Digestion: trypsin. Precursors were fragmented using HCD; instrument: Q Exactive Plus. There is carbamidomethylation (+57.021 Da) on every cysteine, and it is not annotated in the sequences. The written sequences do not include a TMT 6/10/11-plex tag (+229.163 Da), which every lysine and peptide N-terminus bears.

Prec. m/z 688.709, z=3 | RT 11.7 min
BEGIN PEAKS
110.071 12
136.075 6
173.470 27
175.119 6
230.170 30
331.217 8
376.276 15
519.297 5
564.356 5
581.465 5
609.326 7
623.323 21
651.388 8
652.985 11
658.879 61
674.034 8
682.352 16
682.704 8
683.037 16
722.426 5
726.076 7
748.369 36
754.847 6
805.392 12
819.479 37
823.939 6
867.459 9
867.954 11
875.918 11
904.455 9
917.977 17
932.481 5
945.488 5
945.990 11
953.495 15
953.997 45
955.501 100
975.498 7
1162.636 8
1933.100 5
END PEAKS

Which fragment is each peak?
m/z 376.276: y1 +K
m/z 564.356: y3 +ST
m/z 651.388: y4 +S
m/z 722.426: y5 +A
m/z 819.479: y6 +P
m/z 658.879: y11²⁺
m/z 823.939: y14²⁺ +TND
m/z 867.459: y15²⁺ +S
m/z 331.217: b1 +T
m/z 519.297: b3 +ST
m/z 748.369: b5 +ND
m/z 805.392: b6 +G
m/z 904.455: b7 +V
m/z 975.498: b8 +A
m/z 623.323: b10²⁺ +NR
m/z 682.704: prec-H2O³⁺
m/z 683.037: prec-NH3³⁺
m/z 230.170: intact tag
m/z 867.954: y15²⁺ M+1

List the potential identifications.
TSTNDGVANRPASSTK, probability 99%

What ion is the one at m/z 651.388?
That peak, m/z 651.388, is y4: the last 4 residues (SSTK), charge 1+.

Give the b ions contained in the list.
b1, b3, b5, b6, b7, b8 and b10.

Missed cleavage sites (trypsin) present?
Count: 0.

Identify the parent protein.
Putative ARF guanyl-nucleotide exchange factor (CTHT_0049050, G0SB64, Chaetomium thermophilum), residues 1323 to 1338.